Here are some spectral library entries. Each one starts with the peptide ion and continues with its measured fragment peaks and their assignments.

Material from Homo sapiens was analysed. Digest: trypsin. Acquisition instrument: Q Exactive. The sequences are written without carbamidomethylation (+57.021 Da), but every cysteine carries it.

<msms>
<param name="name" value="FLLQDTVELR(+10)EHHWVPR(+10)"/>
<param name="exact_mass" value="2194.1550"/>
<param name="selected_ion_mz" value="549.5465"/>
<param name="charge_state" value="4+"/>
<mz_array>159.091 160.042 176.020 178.053 185.127 187.086 199.181 203.019 210.025 211.009 225.124 233.165 242.150 251.080 261.160 264.156 282.180 352.697 357.143 381.248 421.227 567.330 573.271 596.297 601.977 602.304 625.350 644.308 656.312 689.864 704.390 739.394 780.914 789.922 838.429 841.437 847.435 902.453 911.464 1101.521</mz_array>
<intensity_array>371 163 138 940 233 93 202 219 464 173 130 1000 145 95 324 110 272 199 648 151 121 452 108 98 105 337 319 105 139 335 182 194 102 386 107 103 578 166 263 102</intensity_array>
<ion>"imm(W)" "" "" "" "y1" "" "" "" "" "" "" "a2" "internal LQ" "" "b2" "" "y2" "y5^2" "" "y3" "y6^2" "y4" "" "" "" "" "y9^2" "" "" "y10^2" "y5" "y11^2" "y12-H2O^2" "y12^2" "y13-H2O^2" "y6" "y13^2" "y14-H2O^2" "y14^2" ""</ion>
</msms>
Confidence: 0.99